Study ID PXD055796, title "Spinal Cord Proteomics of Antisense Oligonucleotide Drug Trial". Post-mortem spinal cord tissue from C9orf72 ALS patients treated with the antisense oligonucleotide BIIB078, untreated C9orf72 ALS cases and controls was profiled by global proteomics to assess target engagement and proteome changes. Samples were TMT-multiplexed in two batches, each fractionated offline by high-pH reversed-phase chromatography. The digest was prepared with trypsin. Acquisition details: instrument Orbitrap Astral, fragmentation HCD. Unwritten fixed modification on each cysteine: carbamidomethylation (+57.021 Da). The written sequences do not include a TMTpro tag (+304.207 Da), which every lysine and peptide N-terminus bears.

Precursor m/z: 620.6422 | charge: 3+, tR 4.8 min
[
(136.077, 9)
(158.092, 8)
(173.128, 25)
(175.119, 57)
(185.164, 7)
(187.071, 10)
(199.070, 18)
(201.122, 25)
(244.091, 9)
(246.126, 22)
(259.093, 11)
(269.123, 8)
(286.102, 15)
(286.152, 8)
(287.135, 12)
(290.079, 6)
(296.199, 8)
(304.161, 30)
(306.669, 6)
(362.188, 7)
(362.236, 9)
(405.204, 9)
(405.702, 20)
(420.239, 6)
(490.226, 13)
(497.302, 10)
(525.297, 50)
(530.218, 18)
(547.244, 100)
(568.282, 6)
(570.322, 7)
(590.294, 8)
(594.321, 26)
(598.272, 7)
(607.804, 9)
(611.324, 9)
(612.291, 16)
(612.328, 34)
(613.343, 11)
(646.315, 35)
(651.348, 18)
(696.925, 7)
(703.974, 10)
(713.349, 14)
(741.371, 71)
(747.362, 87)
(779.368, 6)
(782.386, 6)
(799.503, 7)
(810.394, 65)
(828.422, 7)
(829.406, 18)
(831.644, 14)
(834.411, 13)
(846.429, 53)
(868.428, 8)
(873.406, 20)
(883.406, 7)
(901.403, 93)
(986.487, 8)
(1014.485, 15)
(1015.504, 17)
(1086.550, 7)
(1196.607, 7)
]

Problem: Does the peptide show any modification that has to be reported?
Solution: None.

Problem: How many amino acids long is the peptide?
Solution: Number of residues: 14.

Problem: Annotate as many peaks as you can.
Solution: 175.119: y1 | 304.161: y2 | 490.226: y4 | 547.244: y5 | 646.315: y6 | 747.362: y7 | 846.429: y8 | 362.236: b1 | 525.297: b2 | 612.328: b3 | 741.371: b4 | 901.403: b5 | 1014.485: b6 | 158.092: y1-17 | 286.152: y2-18 | 287.135: y2-17 | 530.218: y5-17 | 828.422: y8-18 | 829.406: y8-17 | 594.321: b3-18 | 497.302: a2 | 873.406: a5 | 986.487: a6 | 173.128: internal-VT-28 | 187.071: internal-GE | 201.122: internal-VT | 244.091: internal-GGE | 259.093: internal-EE | 290.079: internal-EC | 136.077: Imm-Y

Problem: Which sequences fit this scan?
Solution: GYSECIVTVGGEER (prob. 0.99)

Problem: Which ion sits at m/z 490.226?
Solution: The ion observed at m/z 490.226 is y4. It represents the last 4 residues (GEER), charge 1+.

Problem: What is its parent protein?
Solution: Gigaxonin (GAN, Q9H2C0), residues 270 to 283.

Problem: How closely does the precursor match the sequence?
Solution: With a calculated m/z of 620.6425, the error comes to -0.4 ppm.